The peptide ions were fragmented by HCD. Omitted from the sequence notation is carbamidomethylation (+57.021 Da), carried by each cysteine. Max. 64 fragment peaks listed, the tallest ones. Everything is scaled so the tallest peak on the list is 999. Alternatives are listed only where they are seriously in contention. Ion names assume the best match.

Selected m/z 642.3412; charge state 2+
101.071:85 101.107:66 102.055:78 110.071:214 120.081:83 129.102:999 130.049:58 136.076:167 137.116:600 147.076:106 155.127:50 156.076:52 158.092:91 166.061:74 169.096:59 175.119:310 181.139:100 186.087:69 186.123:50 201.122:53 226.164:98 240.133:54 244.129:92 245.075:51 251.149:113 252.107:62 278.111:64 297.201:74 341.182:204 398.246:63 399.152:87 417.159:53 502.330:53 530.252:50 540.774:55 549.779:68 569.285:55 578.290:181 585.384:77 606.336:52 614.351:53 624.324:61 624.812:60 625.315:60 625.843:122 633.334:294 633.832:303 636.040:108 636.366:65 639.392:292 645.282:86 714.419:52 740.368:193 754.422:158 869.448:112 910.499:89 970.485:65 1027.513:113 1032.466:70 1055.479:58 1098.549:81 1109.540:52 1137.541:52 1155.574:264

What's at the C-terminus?
Arginine, symbol R.

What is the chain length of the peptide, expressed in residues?
A total of 12 residues.

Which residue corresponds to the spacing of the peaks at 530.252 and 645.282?
The two peaks differ by 115.030; this matches aspartate (D), residue mass 115.027.

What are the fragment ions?
175.119	y1
502.330	y4
639.392	y5
754.422	y6
869.448	y7
970.485	y8
1027.513	y9
1098.549	y10
549.779	y10++
1155.574	y11
578.290	y11++
186.123	b2
530.252	b6
645.282	b7
1109.540	b11
158.092	y1-NH3
540.774	y10-H2O++
569.285	y11-H2O++
169.096	b2-NH3
240.133	b3-NH3
101.107	a1
633.334	precursor-H2O++
633.832	precursor-NH3++
186.087	int(GAG)
110.071	immonium H

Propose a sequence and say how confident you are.
KGAGTDDHTLIR - high

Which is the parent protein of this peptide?
Annexin A5 (ANXA5, P08758), residues 260 to 271.